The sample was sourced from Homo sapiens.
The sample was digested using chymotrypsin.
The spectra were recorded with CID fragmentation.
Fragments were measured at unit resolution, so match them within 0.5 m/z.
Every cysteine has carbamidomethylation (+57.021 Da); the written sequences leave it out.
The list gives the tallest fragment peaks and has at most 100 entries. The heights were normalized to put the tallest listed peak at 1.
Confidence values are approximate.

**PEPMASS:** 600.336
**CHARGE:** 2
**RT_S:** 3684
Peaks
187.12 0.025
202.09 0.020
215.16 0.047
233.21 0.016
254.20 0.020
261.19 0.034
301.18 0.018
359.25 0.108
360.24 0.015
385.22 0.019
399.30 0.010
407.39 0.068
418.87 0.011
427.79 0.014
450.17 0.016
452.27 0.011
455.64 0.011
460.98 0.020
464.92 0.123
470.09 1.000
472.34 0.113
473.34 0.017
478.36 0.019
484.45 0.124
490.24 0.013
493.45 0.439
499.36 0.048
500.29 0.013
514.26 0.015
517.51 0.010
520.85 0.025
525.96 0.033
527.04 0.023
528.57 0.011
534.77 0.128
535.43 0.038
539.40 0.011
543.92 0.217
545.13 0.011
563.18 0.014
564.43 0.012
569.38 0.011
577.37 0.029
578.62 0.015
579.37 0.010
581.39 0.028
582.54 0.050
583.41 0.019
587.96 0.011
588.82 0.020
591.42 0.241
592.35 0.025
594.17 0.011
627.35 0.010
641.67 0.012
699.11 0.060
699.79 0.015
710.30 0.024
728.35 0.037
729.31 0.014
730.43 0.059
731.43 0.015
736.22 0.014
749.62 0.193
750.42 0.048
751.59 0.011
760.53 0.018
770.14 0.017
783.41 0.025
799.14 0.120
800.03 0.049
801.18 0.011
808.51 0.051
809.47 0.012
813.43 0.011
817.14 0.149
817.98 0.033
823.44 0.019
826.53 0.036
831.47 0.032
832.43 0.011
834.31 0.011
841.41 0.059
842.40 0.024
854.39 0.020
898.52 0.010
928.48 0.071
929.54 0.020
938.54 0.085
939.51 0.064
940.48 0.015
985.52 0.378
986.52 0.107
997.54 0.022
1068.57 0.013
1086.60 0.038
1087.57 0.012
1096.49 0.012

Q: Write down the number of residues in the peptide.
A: Peptide length = 11 residues.

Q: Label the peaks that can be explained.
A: 359.25 -> y(3)+, 472.34 -> y(4)+, 730.43 -> y(6)+, 831.47 -> y(7)+, 928.48 -> y(8)+, 464.92 -> y(8)++, 985.52 -> y(9)+, 493.45 -> y(9)++, 1086.60 -> y(10)+, 543.92 -> y(10)++, 215.16 -> b(2)+, 470.09 -> b(5)+, 728.35 -> b(7)+, 841.41 -> b(8)+, 997.54 -> b(9)+, 484.45 -> y(9)-H2O++, 254.20 -> b(3)-H2O+, 581.39 -> b(6)-H2O+, 710.30 -> b(7)-H2O+, 187.12 -> a(2)+, 534.77 -> b(10)++ or y(10)-H2O++, 591.42 -> precursor-H2O++, 360.24 -> y(3)+ M+1, 473.34 -> y(4)+ M+1, 729.31 -> b(7)+ M+1, 731.43 -> y(6)+ M+1, 832.43 -> y(7)+ M+1, 842.40 -> b(8)+ M+1, 929.54 -> y(8)+ M+1, 986.52 -> y(9)+ M+1, 1087.57 -> y(10)+ M+1

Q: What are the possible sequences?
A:
1. ITGPTEEIRAL [very high]

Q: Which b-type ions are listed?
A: b2, b5, b7, b8 and b9.